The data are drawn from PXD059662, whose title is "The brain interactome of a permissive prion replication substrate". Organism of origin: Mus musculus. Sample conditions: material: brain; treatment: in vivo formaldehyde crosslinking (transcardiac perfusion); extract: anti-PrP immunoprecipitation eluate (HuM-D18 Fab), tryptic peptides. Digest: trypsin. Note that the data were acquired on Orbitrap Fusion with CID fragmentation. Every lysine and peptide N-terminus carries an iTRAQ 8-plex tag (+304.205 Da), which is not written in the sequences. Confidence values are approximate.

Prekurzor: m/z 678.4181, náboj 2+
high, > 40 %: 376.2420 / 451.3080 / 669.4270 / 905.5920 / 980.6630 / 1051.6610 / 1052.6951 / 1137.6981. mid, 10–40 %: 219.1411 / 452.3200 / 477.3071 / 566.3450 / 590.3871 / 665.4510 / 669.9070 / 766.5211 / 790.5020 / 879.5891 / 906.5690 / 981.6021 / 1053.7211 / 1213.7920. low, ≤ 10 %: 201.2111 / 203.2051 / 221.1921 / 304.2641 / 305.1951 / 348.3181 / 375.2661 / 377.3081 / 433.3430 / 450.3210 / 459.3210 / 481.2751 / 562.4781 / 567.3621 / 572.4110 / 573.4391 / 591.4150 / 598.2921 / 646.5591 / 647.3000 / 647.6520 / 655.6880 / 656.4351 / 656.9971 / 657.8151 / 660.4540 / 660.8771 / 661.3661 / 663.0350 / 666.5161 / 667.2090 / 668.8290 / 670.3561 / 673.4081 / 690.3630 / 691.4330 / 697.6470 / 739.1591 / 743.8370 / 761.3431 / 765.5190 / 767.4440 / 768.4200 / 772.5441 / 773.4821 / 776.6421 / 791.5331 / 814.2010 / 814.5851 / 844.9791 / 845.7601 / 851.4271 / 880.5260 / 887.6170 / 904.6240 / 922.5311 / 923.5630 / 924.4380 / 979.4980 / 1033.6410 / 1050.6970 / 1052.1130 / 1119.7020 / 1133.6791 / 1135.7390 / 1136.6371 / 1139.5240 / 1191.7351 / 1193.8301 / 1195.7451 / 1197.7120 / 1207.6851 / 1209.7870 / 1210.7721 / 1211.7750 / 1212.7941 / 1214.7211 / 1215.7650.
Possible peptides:
1. ATLTVDK [0.99]
Mods: only the fixed ones | Monoisotopic mass: 1354.8281 Da | Precursor mass error: -4.8 ppm | Measured neutral mass: 1354.822 Da
Peaks accounted for:
376.2420  b1
451.3080  y1
477.3071  b2
566.3450  y2
590.3871  b3
669.4270  parent-H2O^2
669.9070  parent-NH3^2
673.4081  b4-H2O
691.4330  b4
790.5020  b5